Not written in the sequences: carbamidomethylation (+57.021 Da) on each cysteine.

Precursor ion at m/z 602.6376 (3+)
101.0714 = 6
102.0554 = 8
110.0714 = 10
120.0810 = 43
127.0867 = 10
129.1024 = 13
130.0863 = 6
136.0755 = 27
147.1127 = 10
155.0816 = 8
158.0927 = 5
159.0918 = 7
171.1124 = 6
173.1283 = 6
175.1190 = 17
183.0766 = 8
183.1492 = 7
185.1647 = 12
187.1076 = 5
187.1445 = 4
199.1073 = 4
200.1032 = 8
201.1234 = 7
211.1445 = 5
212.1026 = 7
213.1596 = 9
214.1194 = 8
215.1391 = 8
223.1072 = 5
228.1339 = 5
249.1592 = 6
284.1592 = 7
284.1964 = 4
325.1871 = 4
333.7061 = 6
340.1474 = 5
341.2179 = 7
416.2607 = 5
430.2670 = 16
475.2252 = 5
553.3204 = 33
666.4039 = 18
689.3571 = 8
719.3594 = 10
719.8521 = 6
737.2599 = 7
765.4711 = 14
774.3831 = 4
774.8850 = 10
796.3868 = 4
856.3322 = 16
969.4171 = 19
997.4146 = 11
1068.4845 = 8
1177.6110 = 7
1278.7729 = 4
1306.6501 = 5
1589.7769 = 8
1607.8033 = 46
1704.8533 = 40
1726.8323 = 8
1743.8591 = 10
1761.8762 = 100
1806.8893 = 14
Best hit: TPGLMENFLVIHQLR and a calcium ion in place of two protons (+37.947 Da), position not fixed by the fragments, 0.90
Measured neutral mass: 1804.891 Da
Peak annotations: 175.12 y1 | 416.26 y3 | 553.32 y4 | 666.40 y5 | 333.71 y5^2+ | 765.47 y6 | 1306.65 y10 | 1607.80 y13 | 1704.85 y14 | 199.11 b2 | 158.09 y1-NH3 | 171.11 a2 | 228.13 a3 | 101.07 Imm-Q | 110.07 Imm-H | 120.08 Imm-F

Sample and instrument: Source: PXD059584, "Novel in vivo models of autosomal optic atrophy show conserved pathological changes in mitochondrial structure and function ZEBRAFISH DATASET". Sample species: Danio rerio. Conditions of this sample: material: larval heads. Proteolytic enzyme: trypsin. Acquisition was done on Q Exactive. Peaks come from MaxQuant's processed lists, in which most multiply charged fragments are given as 1+.